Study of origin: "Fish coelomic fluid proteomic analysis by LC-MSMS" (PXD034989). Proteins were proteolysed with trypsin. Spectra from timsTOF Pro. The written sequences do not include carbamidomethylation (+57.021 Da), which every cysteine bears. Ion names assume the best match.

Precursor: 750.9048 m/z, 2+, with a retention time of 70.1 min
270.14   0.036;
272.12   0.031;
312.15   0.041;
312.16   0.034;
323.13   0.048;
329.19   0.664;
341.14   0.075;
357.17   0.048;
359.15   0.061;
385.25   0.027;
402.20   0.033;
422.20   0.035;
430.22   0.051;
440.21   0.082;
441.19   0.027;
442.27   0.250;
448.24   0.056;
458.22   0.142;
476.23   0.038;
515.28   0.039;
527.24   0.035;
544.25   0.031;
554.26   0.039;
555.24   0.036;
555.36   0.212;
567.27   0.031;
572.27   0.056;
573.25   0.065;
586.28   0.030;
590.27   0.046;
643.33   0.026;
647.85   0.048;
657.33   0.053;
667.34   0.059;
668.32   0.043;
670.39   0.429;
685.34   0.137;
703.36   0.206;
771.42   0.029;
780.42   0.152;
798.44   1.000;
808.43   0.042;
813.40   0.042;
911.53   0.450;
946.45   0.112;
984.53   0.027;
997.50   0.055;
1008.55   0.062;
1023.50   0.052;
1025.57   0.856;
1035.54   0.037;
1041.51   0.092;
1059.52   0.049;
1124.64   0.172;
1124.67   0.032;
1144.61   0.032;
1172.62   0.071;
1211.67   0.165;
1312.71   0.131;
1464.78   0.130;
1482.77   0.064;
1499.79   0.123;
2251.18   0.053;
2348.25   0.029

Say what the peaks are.
* 329.19 = y3 +PGR
* 442.27 = y4 +L
* 555.36 = y5 +L
* 670.39 = y6 +D
* 798.44 = y7 +Q
* 911.53 = y8 +I
* 1025.57 = y9 +N
* 1124.64 = y10 +V
* 1211.67 = y11 +S
* 1312.71 = y12 +T
* 476.23 = b5
* 590.27 = b6 +N
* 703.36 = b7 +I
* 946.45 = b9 +QD
* 1059.52 = b10 +L
* 1172.62 = b11 +L
* 312.16 = y3-NH3
* 1008.55 = y9-NH3
* 647.85 = y12-H2O^2+
* 272.12 = b3-H2O
* 359.15 = b4-H2O
* 458.22 = b5-H2O
* 572.27 = b6-H2O
* 573.25 = b6-NH3
* 813.40 = b8-H2O
* 1041.51 = b10-H2O
* 448.24 = a5
* 357.17 = internal IQD
* 402.20 = internal TSVN

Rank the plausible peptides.
TSTSVNIQDLLPGR (99%)

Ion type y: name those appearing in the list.
y3, y4, y5, y6, y7, y8, y9, y10, y11 and y12.

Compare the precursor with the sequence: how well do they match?
The calculated value is m/z 750.9045, and the resulting error is +0.5 ppm.

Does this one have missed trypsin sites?
The peptide contains none.